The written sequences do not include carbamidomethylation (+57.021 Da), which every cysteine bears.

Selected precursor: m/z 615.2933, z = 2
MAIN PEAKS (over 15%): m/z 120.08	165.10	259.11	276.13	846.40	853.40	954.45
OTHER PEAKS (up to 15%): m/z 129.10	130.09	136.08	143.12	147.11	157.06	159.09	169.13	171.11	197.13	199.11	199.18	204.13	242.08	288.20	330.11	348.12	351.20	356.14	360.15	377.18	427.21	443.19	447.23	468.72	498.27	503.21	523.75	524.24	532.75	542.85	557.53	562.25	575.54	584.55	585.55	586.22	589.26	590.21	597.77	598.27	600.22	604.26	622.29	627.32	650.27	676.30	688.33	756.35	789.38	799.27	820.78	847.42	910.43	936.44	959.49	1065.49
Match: FQTPEEFFGK, very strong
PTMs: none
Mass error: -3.6 ppm
Intensity explained: 57%
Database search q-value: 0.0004
From protein: Uncharacterized protein F21D5.5 (F21D5.5, Q19683)
Position in protein: 204-213
Measured neutral mass: 1228.572 Da
Peak labels:
* 120.08 = Imm-F
* 129.10 = y1-H2O+
* 130.09 = y1-NH3+
* 147.11 = y1+
* 171.11 = internal TP-CO
* 199.11 = internal TP
* 204.13 = y2+
* 259.11 = b2-NH3+
* 276.13 = b2+
* 351.20 = y3+
* 356.14 = internal PEE
* 360.15 = b3-NH3+
* 377.18 = b3+
* 427.21 = y7++
* 468.72 = y8-H2O++
* 498.27 = y4+
* 503.21 = internal PEEF
* 627.32 = y5+
* 756.35 = y6+
* 853.40 = y7+
* 936.44 = y8-H2O+
* 954.45 = y8+

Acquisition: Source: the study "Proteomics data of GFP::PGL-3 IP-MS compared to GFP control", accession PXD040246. Derived from Caenorhabditis elegans. Sample details: material: embryos; treatment: heat stress (26 °C); extract: GFP-Trap immunoprecipitation. Digestion enzyme: trypsin. Instrument: Orbitrap Exploris 480; fragmentation: HCD.